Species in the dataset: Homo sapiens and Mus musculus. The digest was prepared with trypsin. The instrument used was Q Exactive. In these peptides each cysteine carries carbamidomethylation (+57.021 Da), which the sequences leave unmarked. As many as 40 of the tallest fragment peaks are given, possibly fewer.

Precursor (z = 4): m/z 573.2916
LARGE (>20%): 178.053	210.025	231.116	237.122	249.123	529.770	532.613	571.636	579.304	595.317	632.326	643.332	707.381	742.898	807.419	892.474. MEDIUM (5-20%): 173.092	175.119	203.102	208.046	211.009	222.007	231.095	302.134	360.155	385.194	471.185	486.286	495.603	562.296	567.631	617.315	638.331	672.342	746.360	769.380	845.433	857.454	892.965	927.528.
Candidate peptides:
1. EFTEAVEAKQVAQQEAERAR	0.99
Modified residues: none
Formula: C96H156N30O35
Calculated monoisotopic mass: 2289.1349 Da
Precursor mass error: +1.0 ppm
Backbone bonds with an ion: 10 of 19
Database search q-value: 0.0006
Residues whose order the peaks leave open: E1-T3, A12-A19
Labelled peaks:
y(1)	175.119
y(9) 2+	529.770
y(10) 2+	579.304
y(11) 2+	643.332
y(12) 2+	707.381
y(13) 2+	742.898
y(13) 3+	495.603
y(14) 2+	807.419
y(15) 3+	571.636
y(16) 2+	892.474
y(16) 3+	595.317
y(17) 3+	638.331
b(3)-H2O	360.155
a(2)	249.123
int TE-CO	203.102
int TE	231.095
int TEA	302.134